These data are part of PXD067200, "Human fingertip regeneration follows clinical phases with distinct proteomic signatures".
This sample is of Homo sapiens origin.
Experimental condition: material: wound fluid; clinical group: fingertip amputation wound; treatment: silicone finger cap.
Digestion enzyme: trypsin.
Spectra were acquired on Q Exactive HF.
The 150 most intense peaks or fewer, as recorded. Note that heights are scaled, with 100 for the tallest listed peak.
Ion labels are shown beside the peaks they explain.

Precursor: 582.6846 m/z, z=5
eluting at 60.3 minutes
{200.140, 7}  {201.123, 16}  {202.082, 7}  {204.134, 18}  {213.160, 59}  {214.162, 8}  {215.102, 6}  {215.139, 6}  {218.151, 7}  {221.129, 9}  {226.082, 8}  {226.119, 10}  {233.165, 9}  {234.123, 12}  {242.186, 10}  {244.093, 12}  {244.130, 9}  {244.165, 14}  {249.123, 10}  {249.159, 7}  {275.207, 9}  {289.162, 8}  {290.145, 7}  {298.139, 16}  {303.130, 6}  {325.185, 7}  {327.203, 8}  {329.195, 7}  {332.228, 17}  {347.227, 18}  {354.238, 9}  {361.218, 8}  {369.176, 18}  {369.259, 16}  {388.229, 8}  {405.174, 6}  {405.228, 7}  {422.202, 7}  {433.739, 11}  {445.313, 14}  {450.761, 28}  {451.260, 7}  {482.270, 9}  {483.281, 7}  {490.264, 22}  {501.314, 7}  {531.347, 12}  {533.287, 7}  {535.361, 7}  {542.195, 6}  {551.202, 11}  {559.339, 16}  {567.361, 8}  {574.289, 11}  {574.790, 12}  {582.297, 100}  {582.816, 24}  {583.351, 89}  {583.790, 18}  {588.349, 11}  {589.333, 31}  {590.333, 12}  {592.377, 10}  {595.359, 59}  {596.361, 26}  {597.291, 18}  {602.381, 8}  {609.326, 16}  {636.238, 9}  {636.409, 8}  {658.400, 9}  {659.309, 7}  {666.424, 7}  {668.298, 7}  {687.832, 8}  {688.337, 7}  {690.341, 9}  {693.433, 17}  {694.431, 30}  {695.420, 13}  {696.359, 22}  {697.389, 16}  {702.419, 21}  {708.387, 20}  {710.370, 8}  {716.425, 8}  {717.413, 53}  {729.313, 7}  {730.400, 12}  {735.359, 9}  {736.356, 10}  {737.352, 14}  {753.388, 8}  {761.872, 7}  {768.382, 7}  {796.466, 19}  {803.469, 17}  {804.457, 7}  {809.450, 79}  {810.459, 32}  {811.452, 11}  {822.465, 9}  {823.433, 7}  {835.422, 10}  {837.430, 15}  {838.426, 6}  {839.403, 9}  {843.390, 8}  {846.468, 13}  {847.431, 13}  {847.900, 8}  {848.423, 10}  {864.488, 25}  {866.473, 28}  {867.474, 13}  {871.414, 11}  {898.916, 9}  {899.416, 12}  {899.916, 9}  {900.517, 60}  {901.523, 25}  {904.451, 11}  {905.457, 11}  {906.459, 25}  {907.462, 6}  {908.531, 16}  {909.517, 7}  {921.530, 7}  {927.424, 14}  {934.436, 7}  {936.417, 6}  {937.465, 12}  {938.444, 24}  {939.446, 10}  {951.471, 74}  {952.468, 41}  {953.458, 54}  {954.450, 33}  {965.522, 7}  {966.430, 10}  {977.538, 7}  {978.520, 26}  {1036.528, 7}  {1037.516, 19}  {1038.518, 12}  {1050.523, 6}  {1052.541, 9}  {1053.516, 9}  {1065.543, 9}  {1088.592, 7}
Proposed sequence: unidentified
Measured neutral mass: 2908.387 Da